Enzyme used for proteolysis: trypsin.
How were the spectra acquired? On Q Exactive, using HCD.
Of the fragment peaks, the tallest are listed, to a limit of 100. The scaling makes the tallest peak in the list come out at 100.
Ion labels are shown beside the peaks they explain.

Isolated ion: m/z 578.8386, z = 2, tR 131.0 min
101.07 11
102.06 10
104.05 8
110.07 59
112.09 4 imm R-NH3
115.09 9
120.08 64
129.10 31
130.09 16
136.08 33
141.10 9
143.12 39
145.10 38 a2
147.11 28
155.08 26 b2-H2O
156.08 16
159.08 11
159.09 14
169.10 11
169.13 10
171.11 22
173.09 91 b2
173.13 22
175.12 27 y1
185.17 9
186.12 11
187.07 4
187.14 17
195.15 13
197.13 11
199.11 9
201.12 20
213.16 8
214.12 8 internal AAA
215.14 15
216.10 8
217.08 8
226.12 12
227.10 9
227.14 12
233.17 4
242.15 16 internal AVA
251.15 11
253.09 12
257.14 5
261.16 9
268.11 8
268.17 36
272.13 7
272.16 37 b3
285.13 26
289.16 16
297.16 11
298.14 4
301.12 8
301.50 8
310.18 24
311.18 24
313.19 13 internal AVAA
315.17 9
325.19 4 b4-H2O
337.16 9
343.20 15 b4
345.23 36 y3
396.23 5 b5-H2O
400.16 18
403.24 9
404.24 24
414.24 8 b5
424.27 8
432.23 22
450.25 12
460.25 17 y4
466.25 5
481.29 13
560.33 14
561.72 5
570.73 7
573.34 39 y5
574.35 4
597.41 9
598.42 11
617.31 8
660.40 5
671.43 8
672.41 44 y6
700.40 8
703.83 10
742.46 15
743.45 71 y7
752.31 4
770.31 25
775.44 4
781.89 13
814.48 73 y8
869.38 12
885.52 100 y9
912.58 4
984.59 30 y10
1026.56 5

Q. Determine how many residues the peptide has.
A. The peptide has 12 residues.

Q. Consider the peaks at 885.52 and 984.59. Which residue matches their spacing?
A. The distance between the peaks is 99.07, which fits the residue mass of valine (V), 99.07.

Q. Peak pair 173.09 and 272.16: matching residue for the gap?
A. That is a gap of 99.07, so it matches valine (V) (residue mass 99.07).

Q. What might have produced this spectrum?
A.
  TAVAAAVLDLGR (prob. 0.99)

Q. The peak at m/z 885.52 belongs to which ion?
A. m/z 885.52: y9, the last 9 residues (AAAVLDLGR), charge 1+.